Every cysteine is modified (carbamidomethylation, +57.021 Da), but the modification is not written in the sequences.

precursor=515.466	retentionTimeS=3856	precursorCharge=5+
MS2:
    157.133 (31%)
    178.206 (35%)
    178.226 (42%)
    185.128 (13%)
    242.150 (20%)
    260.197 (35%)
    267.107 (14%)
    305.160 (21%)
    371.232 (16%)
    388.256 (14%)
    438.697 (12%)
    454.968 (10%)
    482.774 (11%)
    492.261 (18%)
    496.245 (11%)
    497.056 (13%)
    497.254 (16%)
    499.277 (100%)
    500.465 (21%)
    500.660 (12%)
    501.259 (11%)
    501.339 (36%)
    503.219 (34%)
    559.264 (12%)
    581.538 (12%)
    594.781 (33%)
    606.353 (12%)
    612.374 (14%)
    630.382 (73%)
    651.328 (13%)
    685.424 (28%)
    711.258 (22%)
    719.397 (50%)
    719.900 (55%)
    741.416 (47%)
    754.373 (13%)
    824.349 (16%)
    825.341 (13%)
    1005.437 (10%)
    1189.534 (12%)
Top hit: QALAEHEDELPEHFK[+114.0429]PSQLIK, good, 85%
PTMs: a diglycine remnant of ubiquitin on K15 | Elemental formula: C114H177N31O37 | Theoretical neutral mass: 2572.2922 Da | Backbone bonds with an ion: 6 of 20 | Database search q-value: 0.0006 | Residues the ladder does not order: Q1-L3, A4-L10, P11-E12, H13-K15, P16-S17, Q18-L19, I20-K21
Assigned peaks: y2+ = 260.197, y4+ = 501.339, y6+ = 685.424, y9++ = 606.353, y11++ = 719.397, y18+++ = 754.373, b5-NH3+ = 496.245, b8-H2O++ = 438.697, b9-H2O++ = 503.219, y11++ M+1 = 719.900

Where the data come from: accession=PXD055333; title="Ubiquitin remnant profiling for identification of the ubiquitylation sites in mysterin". The sample derives from Homo sapiens. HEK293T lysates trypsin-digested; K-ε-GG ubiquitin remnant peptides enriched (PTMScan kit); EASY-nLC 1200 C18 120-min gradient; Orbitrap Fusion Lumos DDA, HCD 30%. Recorded for this sample: strain: HEK293T; material: cells; genotype: mysterin RING finger and RZ finger mutant (H4014N/H4509A) overexpression; extract: K-ε-GG ubiquitin remnant peptide enrichment. Protease: trypsin. Note that the data were acquired on Orbitrap Fusion Lumos with HCD fragmentation.